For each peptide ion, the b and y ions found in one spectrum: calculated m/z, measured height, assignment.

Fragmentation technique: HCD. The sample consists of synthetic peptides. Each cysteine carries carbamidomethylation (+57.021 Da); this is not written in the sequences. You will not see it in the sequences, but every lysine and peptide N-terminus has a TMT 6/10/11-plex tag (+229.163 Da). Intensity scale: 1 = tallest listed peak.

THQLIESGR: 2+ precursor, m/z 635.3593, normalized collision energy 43
> 175.1190 0.634 <y_1>
> 232.1404 0.134 <y_2>
> 319.1725 1.000 <y_3>
> 331.2179 0.561 <b_1>
> 355.2133 0.354 <b_4(2+)>
> 448.2150 0.232 <y_4>
> 468.2768 0.719 <b_2>
> 561.2991 0.232 <y_5>
> 596.3354 0.939 <b_3>
> 674.3832 0.366 <y_6>
> 709.4194 0.524 <b_4>
> 802.4418 0.427 <y_7>
> 822.5035 0.134 <b_5>
> 939.5007 0.463 <y_8>
> 951.5461 0.122 <b_6>
> 1095.5996 0.183 <b_8>

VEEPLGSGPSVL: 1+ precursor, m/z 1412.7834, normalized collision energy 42
> 231.1703 0.020 <y_2>
> 329.2386 0.710 <b_1>
> 415.2551 0.020 <y_4>
> 458.2812 1.000 <b_2>
> 587.3238 0.590 <b_3>
> 684.3766 0.250 <b_4>
> 797.4606 0.080 <b_5>
> 826.4669 0.020 <y_9>
> 854.4821 0.060 <b_6>
> 941.5141 0.030 <b_7>
> 998.5356 0.020 <b_8>

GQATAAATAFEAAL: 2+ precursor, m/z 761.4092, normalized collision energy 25
> 132.1019 0.087 <y_1>
> 203.1390 0.130 <y_2>
> 274.1761 0.087 <y_3>
> 403.2187 0.087 <y_4>
> 587.3350 0.087 <b_4>
> 658.3721 0.174 <b_5>
> 729.4092 0.478 <b_6>
> 800.4464 0.696 <b_7>
> 901.4941 0.478 <b_8>
> 972.5312 1.000 <b_9>
> 1119.5996 0.174 <b_10>
> 1248.6422 0.130 <b_11>

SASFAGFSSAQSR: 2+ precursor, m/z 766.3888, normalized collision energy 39
> 175.1190 0.740 <y_1>
> 262.1510 0.200 <y_2>
> 317.2022 0.880 <b_1>
> 388.2393 0.560 <b_2>
> 390.2096 0.120 <y_3>
> 461.2467 0.150 <y_4>
> 475.2714 0.750 <b_3>
> 548.2787 0.170 <y_5>
> 622.3398 0.620 <b_4>
> 635.3107 0.180 <y_6>
> 693.3769 0.520 <b_5>
> 750.3984 1.000 <b_6>
> 782.3792 0.120 <y_7>
> 839.4006 0.330 <y_8>
> 897.4668 0.360 <b_7>
> 910.4377 0.380 <y_9>
> 984.4988 0.210 <b_8>
> 1057.5061 0.250 <y_10>
> 1071.5309 0.150 <b_9>
> 1142.5680 0.110 <b_10>
> 1144.5382 0.330 <y_11>
> 1215.5753 0.320 <y_12>
> 1270.6266 0.060 <b_11>
> 1357.6586 0.180 <b_12>

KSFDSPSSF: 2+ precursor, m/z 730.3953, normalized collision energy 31
> 166.0863 0.020 <y_1>
> 253.1183 0.040 <y_2>
> 340.1503 0.010 <y_3>
> 437.2031 0.090 <y_4>
> 468.7814 1.000 <b_4(2+)>
> 512.2974 0.220 <b_5(2+)>
> 524.2351 0.040 <y_5>
> 560.8238 0.070 <b_6(2+)>
> 587.4281 0.040 <b_1>
> 604.3398 0.270 <b_7(2+)>
> 647.8558 0.220 <b_8(2+)>
> 674.4601 0.010 <b_2>
> 821.5286 0.010 <b_3>
> 936.5555 0.110 <b_4>
> 1023.5875 0.080 <b_5>
> 1207.6724 0.010 <b_7>